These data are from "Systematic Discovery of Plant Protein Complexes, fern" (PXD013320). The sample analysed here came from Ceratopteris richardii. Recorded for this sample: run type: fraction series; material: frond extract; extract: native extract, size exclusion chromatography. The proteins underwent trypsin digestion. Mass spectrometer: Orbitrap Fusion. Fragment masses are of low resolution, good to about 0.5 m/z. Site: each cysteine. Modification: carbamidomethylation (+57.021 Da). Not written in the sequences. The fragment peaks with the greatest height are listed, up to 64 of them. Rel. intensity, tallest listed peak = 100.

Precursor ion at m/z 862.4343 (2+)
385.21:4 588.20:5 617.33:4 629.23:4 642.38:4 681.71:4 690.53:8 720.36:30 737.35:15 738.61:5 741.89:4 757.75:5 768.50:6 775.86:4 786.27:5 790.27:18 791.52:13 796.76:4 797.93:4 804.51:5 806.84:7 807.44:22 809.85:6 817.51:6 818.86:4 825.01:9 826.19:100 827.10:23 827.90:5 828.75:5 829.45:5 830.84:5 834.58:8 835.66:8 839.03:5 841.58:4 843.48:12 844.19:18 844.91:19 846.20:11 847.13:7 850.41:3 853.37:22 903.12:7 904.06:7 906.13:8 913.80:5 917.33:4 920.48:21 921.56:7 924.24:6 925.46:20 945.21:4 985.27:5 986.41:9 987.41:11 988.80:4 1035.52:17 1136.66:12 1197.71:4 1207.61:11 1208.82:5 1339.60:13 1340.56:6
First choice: AASDTAATDLSPTHPIR
P(correct): 0.99
Also possible: nothing close
Modified residues: none
Formula: C72H118N22O27
Mass error: +0.2 ppm
Explained intensity: 30%
Bonds covered: 8 of 16
Measured neutral mass: 1722.854 Da
Interpreted peaks: [(385.21, "y3"), (588.20, "b7"), (690.53, "y13^2"), (720.36, "y6"), (786.27, "b9-H2O"), (807.44, "y7"), (853.37, "p-H2O^2"), (917.33, "b10"), (920.48, "y8"), (921.56, "y8 13C"), (986.41, "b11-H2O"), (1035.52, "y9"), (1136.66, "y10"), (1207.61, "y11"), (1339.60, "b14"), (1340.56, "b14 13C")]